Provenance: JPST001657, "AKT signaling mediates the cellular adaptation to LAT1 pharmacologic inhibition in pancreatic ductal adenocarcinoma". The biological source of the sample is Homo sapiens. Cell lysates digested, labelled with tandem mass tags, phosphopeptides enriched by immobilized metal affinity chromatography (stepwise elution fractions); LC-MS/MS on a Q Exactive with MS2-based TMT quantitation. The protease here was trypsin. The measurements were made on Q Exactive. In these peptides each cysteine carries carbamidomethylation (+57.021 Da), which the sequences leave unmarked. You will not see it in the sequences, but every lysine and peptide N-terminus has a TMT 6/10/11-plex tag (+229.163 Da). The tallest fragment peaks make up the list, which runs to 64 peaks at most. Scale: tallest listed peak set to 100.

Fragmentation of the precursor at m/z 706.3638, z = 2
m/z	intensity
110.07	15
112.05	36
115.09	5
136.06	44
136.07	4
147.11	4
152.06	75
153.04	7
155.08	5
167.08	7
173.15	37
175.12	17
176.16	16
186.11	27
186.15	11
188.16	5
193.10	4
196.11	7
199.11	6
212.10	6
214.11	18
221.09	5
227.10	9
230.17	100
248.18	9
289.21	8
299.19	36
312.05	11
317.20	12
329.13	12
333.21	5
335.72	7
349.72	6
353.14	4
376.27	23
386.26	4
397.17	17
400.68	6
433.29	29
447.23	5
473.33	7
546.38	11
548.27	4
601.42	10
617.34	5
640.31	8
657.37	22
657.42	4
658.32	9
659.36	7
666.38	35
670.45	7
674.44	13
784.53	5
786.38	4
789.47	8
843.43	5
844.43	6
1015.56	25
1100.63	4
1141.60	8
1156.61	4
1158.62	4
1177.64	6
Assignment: S[Phospho]PEDQLGK (secure, 99%)
Theoretical neutral mass: 1410.7162 Da
Precursor mass error: -2.2 ppm
Intensity explained: 29%
Bond coverage: 6 of 7
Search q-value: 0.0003
From protein: Protein TASOR (TASOR, Q9UK61)
Residues: 927-934
Interpreted peaks:
110.07	15	?
112.05	36	?
115.09	5	?
136.06	44	?
136.07	4	?
147.11	4	?
152.06	75	?
153.04	7	?
155.08	5	?
167.08	7	?
173.15	37	?
175.12	17	?
176.16	16	?
186.11	27	?
186.15	11	?
188.16	5	?
193.10	4	?
196.11	7	?
199.11	6	?
212.10	6	?
214.11	18	?
221.09	5	?
227.10	9	?
230.17	100	intact tag
248.18	9	?
289.21	8	?
299.19	36	?
312.05	11	?
317.20	12	?
329.13	12	?
333.21	5	?
335.72	7	?
349.72	6	?
353.14	4	?
376.27	23	y(1)
386.26	4	?
397.17	17	b(1)
400.68	6	?
433.29	29	y(2)
447.23	5	?
473.33	7	?
546.38	11	y(3)
548.27	4	?
601.42	10	?
617.34	5	?
640.31	8	b(4)-H3PO4
657.37	22	p-H3PO4++
657.42	4	?
658.32	9	?
659.36	7	?
666.38	35	?
670.45	7	?
674.44	13	y(4)
784.53	5	?
786.38	4	?
789.47	8	y(5)
843.43	5	?
844.43	6	?
1015.56	25	y(7)
1100.63	4	?
1141.60	8	?
1156.61	4	?
1158.62	4	?
1177.64	6	?